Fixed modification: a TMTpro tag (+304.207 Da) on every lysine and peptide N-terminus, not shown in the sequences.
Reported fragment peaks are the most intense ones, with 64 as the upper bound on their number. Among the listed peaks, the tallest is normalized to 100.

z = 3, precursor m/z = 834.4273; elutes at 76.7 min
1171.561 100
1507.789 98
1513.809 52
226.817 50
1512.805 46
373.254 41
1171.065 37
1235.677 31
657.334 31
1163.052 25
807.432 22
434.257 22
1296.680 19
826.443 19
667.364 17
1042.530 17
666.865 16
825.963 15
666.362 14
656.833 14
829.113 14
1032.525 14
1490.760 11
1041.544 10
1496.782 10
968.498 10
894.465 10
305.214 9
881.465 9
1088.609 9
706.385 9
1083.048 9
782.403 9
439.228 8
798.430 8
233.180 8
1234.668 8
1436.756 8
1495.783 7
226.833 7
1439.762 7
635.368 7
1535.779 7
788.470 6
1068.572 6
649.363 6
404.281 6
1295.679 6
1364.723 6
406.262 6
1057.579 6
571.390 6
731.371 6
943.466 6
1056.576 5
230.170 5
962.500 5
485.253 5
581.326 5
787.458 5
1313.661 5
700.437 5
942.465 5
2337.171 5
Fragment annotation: 305.214 = cleaved tag, 406.262 = b1, 439.228 = y3, 635.368 = b4, 656.833 = y10++, 798.430 = b5, 942.465 = y7, 943.466 = y7 iso1, 1041.544 = y8, 1056.576 = b7-H2O, 1057.579 = b7-H2O iso1
Match: TAGTYYLDRDVINFETYR, probability 90%
Modified residues: only the fixed ones | Monoisotopic mass: 2500.2559 Da | Share of listed intensity explained: 8% | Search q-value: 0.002 | Protein match: Uncharacterized protein (Bd3499, Q6MHP1) | Precursor neutral mass: 2500.260 Da
Probably mixed in: EFSNVSVIDVVR/2 at m/z 834.47, with 373.254 = y3, 581.326 = b2, 700.437 = y6, 782.403 = b4, 881.465 = b5, 968.498 = b6, 1234.668 = y11, 1295.679 = b9

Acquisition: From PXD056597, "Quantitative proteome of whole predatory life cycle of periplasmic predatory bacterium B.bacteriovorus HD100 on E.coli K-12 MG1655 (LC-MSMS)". The sample derives from Bdellovibrio bacteriovorus HD100. Sample details: strain: HD100 and K-12 MG1655; material: cell pellet; genotype: wild type; medium: Ca/HEPES buffer. Proteolysis: trypsin. The mass spectrometer used for acquisition was Orbitrap Fusion Lumos.